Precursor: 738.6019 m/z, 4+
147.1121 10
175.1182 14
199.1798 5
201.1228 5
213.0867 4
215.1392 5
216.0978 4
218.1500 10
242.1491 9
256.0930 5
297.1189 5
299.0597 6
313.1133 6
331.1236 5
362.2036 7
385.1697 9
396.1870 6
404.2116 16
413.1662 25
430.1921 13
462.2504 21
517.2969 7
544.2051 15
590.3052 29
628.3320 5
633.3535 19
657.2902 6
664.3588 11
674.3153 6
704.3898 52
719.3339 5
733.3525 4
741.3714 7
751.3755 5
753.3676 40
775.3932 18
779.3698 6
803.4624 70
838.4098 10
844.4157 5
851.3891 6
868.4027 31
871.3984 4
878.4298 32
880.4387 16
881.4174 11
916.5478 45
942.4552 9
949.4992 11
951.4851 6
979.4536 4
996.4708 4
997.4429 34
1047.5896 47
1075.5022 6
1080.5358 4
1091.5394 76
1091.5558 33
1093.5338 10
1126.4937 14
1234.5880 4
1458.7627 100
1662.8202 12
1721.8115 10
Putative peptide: LLTQHENIKNEIDNYEEDYQK(fo)MR
Posterior probability: 40%
Other candidates: n/a
Neutral mass: 2950.378 Da
Marked peaks:
  753.3676 y5
  997.4429 y7
  868.4027 y6
  590.3052 y4
  462.2504 y3
  1126.4937 y8
  175.1182 y1
  1662.8202 b14
  949.4992 b8
  199.1798 a2

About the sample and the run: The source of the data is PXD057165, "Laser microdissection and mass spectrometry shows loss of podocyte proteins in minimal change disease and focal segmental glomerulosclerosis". Source species: Homo sapiens. The protein sample was treated with trypsin for digestion. Data acquired on Q Exactive.